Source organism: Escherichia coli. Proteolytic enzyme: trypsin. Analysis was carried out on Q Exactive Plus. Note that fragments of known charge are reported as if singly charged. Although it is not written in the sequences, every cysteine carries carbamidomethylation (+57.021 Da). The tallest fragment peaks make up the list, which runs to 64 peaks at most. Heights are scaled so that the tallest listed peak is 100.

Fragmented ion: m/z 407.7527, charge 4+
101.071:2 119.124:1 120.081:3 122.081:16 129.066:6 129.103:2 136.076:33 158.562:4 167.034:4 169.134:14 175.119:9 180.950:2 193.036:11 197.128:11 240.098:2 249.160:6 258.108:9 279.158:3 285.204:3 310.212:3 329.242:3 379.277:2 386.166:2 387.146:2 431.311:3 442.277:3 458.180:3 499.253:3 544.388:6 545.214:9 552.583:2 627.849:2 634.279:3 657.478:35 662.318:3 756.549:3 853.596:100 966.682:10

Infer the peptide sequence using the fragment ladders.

Precursor at m/z 407.7527 and 4+, hence neutral mass 1626.982 Da.

y series from the C-terminal end, starting value H2O + H+ (19.018):
y1 175.119: +156.101 = R
y3 431.311: +256.192 = maybe K + K
y4 544.388: +113.077 = L/I
y5 657.478: +113.090 = L/I
y6 756.549: +99.071 = V
y7 853.596: +97.047 = P
y8 966.682: +113.086 = L/I
Remainder from the last y ion to MH+: 661.31 = unidentified residues

b series read N-terminus first; origin at a proton (1.007):
b? 129.066: +128.059 = possibly Q, or A + G
b? 258.108: +129.042 = E
b? 386.166: +128.058 = Q
b? 499.253: +113.087 = L/I
b? 662.318: +163.065 = Y

From these steps alone: [128.059 Da]EQLYLPVLL[256.192 Da]R. L stands for leucine or isoleucine, which have the same mass.

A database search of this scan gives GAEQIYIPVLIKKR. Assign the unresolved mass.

GA accounts for the 128.059 gap (calc. 128.059).
KK accounts for the 256.192 gap (calc. 256.190).
The whole peptide comes to 1626.982 Da, against 1626.982 measured.

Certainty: 0.99
Ion assignments: {"y1 +R": 175.119, "y3 +KK": 431.311, "y4 +I": 544.388, "y5 +L": 657.478, "y5++": 329.242, "y6 +V": 756.549, "y7 +P": 853.596, "y7+++": 285.204, "y8 +I": 966.682, "b2 +GA": 129.066, "b3 +E": 258.108, "b4 +Q": 386.166, "b5 +I": 499.253, "b6 +Y": 662.318, "b3-H2O": 240.098, "a2": 101.071, "int(PV-CO)": 169.134, "int(PV)": 197.128, "int(IPV)": 310.212, "imm. Y": 136.076}